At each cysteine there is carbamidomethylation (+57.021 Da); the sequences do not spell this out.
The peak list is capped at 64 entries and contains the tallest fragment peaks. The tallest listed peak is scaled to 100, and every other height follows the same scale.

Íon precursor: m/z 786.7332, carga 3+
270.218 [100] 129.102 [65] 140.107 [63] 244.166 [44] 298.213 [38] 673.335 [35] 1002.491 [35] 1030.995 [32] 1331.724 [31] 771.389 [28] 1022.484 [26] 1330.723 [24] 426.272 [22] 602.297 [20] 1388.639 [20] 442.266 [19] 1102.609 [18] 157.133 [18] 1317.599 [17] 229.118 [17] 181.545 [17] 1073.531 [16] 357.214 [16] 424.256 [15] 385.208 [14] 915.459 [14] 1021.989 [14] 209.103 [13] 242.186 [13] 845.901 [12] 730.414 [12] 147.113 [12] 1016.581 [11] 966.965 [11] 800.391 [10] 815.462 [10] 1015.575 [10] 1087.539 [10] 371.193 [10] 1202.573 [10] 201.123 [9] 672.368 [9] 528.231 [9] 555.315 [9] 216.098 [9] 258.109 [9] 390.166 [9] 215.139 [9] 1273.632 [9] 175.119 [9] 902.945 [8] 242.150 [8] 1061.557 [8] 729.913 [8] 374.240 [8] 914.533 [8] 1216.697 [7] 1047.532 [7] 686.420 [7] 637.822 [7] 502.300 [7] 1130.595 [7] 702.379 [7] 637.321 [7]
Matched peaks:
ion	m/z
y1	147.113
y2	244.166
y4	442.266
y5	602.297
y6	673.335
y8	915.459
y9	1002.491
y10	1073.531
y11	1202.573
y12	1317.599
y13	1388.639
y16 2+	845.901
y18 2+	966.965
y19 2+	1030.995
y20 2+	1087.539
b2	298.213
b3	426.272
b4	555.315
y1-H2O	129.102
y4-H2O	424.256
y19-H2O 2+	1021.989
y19-NH3 2+	1022.484
a1	157.133
a2	270.218
LS internal	201.123
LQ internal	242.150
QE internal	258.109
LQE internal	371.193
Proposed peptide: K(prop)LQELSSKADEASELACPTPK
Confidence: 90%
Modifications: propionylation on K1
Mass error: -0.3 ppm
Share of listed intensity explained: 58%
Protein: Fatty acid synthase (FASN, P49327)
Position in protein: 2186-2206
Organism: Homo sapiens
Observed mass: 2357.178 Da

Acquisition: The study's record names Escherichia coli and Homo sapiens. Sample details: strain: A549; material: cells; treatment: no fixation; dose: 1 mM labeling reagent; time: 30 min labeling; medium: Ham's F-12K with 10% FBS. Protein cleavage by trypsin. MS instrument: Orbitrap Eclipse | fragmentation: HCD.